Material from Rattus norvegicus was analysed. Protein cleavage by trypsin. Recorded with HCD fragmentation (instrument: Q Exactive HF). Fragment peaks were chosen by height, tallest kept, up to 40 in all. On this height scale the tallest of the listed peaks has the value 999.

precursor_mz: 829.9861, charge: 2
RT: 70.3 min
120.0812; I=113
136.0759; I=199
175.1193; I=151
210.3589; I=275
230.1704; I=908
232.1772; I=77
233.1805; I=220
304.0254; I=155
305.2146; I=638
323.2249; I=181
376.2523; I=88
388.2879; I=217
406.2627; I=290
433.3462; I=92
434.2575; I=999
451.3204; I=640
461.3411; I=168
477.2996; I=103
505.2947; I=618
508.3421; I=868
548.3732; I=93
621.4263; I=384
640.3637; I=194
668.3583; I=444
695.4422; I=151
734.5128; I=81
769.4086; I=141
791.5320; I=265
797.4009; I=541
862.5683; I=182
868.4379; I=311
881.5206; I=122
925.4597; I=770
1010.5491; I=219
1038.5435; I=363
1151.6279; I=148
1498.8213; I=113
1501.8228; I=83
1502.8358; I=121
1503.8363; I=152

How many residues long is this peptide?
A total of 10 residues.

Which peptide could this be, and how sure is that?
(tmtpro)-EAYEAGLIGK(tmtpro)
Assignment confidence: confident

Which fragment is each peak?
434.2575 -> b1+, 508.3421 -> y2+, 925.4597 -> b6+, 451.3204 -> y1+, 305.2146 -> intact tag, 505.2947 -> b2+, 797.4009 -> b4+, 668.3583 -> b3+, 621.4263 -> y3+, 1038.5435 -> b7+, 868.4379 -> b5+, 406.2627 -> a1+, 791.5320 -> y5+, 1010.5491 -> a7+, 136.0759 -> imm. Y, 640.3637 -> a3+, 862.5683 -> y6+, 1151.6279 -> b8+, 769.4086 -> a4+, 477.2996 -> a2+, 734.5128 -> y4+

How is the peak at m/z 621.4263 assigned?
At m/z 621.4263 the ion is y3+, which denotes the last 3 residues (IGK), charge 1+.

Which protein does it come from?
NADH dehydrogenase [ubiquinone] flavoprotein 1, mitochondrial (Ndufv1, A0A8I6ALF5), residues 175 to 184.